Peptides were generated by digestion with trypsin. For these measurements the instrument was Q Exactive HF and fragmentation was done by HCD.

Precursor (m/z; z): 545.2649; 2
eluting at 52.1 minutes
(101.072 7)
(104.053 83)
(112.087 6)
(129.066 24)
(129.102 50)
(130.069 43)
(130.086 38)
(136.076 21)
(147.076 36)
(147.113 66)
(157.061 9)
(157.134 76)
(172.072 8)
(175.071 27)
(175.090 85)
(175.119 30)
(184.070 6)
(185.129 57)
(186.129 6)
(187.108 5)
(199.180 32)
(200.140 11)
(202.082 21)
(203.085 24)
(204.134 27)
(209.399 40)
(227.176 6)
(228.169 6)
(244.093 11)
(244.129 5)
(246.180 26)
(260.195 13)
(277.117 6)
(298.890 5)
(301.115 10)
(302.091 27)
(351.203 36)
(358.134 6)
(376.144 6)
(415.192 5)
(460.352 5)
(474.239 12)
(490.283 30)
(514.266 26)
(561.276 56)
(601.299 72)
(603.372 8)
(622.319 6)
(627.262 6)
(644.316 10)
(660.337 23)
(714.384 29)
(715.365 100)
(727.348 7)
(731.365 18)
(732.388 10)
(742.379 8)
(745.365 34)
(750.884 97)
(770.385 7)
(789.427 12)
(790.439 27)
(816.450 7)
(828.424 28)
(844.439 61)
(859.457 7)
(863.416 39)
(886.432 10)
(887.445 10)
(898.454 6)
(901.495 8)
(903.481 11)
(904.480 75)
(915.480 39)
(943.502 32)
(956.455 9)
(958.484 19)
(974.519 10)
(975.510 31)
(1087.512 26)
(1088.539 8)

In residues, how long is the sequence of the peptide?
Number of residues: 10.

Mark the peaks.
y1 +K = 147.11, y2 +G = 204.13, y3 +F = 351.20, y4 +Y = 514.27, y5 +S = 601.30, y6 +I = 714.38, y7 +N = 828.42, b2 +SS = 175.07, b4 +SN = 376.14, y1-H2O = 129.10, y1-NH3 = 130.09, y2-NH3 = 187.11, b2-H2O = 157.06, b3-H2O = 244.09, b4-H2O = 358.13, a2 = 147.08, Imm-Y = 136.08

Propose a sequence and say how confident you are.
SSSNISYFGK - 99%

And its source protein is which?
Glycerol phosphate lipoteichoic acid synthase (BSQ49_08720, A0A3S6QQC5, Liquorilactobacillus hordei), residues 240 to 249.